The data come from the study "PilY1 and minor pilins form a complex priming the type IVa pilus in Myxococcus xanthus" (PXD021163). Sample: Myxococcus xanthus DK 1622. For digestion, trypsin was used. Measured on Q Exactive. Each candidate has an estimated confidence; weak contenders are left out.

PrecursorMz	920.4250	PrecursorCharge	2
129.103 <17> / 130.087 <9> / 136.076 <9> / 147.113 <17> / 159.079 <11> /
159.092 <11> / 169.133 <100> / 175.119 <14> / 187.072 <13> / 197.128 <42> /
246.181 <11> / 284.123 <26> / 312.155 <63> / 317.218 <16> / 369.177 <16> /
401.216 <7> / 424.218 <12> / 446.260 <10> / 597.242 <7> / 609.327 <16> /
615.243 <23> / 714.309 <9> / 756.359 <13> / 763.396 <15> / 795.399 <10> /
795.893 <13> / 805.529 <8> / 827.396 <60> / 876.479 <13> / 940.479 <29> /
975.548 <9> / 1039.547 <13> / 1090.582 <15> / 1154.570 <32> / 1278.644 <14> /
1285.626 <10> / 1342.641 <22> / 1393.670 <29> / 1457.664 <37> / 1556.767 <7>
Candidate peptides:
1. GEPVDGMDVLAM(ox)YEAVK | 0.99
Modifications: oxidation on M12
Chemical formula: C79H126N18O28S2
Calculated mass: 1838.8430 Da
Precursor mass error: -4.1 ppm
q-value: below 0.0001
From protein: Pyruvate dehydrogenase E1 component subunit alpha (pdhA, Q1D8Y8)
Neutral mass: 1838.835 Da
Residues the ladder does not order: G1-E2
Fragment ions: 129.103: y1-H2O; 130.087: y1-NH3; 136.076: immonium Y; 147.113: y1; 159.079: a2; 169.133: internal-PV-CO; 187.072: b2; 197.128: internal-PV; 246.181: y2; 284.123: b3; 312.155: internal-PVD; 317.218: y3; 369.177: internal-PVDG; 446.260: y4; 609.327: y5; 615.243: internal-PVDGMD; 756.359: y6; 763.396: y7-CH4SO; 827.396: y7; 876.479: y8-CH4SO; 940.479: y8; 975.548: y9-CH4SO; 1039.547: y9; 1090.582: y10-CH4SO; 1154.570: y10; 1278.644: y12-CH4SO; 1285.626: y11; 1342.641: y12; 1393.670: y13-CH4SO; 1457.664: y13